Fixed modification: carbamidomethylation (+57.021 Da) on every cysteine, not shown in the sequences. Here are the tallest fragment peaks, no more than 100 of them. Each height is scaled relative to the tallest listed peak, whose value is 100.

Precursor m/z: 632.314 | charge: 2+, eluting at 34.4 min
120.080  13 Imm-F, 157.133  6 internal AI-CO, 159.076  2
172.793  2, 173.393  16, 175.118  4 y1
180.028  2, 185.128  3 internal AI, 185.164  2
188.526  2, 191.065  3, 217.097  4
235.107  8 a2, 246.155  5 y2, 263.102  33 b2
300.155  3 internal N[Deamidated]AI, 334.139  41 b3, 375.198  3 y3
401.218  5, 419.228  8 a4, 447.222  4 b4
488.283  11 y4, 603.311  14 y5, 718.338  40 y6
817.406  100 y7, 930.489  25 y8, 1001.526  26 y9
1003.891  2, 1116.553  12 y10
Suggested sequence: FN[Deamidated]AIVDDIEAR
Confidence in the match: very strong
Modifications: deamidation on N2
Formula: C55H86N14O20
Theoretical neutral mass: 1262.6143 Da
Share of listed intensity explained: 90%
Bonds covered: 10 of 10
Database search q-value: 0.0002
Source protein: Protein translocase subunit SecA (secA, A0A0D8FVV7)
Protein positions: 416-426
Residues the ladder does not order: none

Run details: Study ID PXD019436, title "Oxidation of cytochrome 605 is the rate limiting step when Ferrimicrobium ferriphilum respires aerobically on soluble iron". Origin (species): Ferrimicrobium acidiphilum DSM 19497. Digestion enzyme: trypsin. Peptides were fragmented with HCD and the spectra were recorded on Orbitrap Fusion.